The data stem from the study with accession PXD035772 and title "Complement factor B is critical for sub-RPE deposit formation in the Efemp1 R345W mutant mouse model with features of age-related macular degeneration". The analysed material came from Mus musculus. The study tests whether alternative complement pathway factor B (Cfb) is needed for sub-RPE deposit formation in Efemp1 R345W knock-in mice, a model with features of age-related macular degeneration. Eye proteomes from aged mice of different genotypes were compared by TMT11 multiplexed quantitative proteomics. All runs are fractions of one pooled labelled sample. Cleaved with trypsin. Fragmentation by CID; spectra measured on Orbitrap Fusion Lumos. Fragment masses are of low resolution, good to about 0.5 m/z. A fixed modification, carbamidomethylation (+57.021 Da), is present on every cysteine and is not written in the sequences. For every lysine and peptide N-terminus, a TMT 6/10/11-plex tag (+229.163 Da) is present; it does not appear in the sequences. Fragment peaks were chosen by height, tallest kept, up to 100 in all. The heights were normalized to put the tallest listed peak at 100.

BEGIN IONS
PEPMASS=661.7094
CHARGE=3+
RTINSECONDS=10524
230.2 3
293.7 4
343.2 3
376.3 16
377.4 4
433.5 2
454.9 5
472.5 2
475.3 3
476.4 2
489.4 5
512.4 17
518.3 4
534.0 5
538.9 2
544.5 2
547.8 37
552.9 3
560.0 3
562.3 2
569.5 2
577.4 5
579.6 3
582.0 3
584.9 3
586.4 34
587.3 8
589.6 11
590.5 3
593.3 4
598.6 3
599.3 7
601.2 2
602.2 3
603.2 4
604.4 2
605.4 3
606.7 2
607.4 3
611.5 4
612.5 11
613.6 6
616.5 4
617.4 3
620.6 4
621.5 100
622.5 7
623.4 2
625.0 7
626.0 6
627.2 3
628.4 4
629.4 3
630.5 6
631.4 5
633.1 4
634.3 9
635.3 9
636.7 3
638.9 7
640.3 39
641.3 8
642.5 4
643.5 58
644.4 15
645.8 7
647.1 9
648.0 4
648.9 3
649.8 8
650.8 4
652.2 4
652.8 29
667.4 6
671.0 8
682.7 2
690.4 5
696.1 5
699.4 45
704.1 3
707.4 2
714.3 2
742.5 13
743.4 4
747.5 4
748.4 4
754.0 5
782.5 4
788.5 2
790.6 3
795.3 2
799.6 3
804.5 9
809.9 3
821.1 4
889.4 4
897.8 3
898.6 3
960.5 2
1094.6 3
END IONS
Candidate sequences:
  LPHLW(+31.99)DAM(+15.99)VGPLK (good, 90%)
PTMs: dioxidation on W5 and oxidation on M8; Molecular formula: C86[13C]8H149N19[15N]2O23S; Calculated mass: 1982.1065 Da; Matched intensity: 52%; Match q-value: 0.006; From protein: B-TFIID TATA-box binding protein associated factor 1 (Btaf1, E9QAE3)
Peaks accounted for: y1 = 376.3, y2 = 489.4, y3 = 586.4, y4 = 643.5, y5 = 742.5, y6 = 889.4, y7 = 960.5, y9++ = 647.1, b1 = 343.2, b3 = 577.4, b6++ = 512.4, b7 = 1094.6, b8++ = 621.5, b9++ = 671.0, b10++ = 699.4, b12++ = 804.5, b8-H2O++ = 612.5, b7++ or y12+++ = 547.8, y1 iso1 = 377.4, y3 iso1 = 587.3, y4 iso1 = 644.4, y5 iso1 = 743.4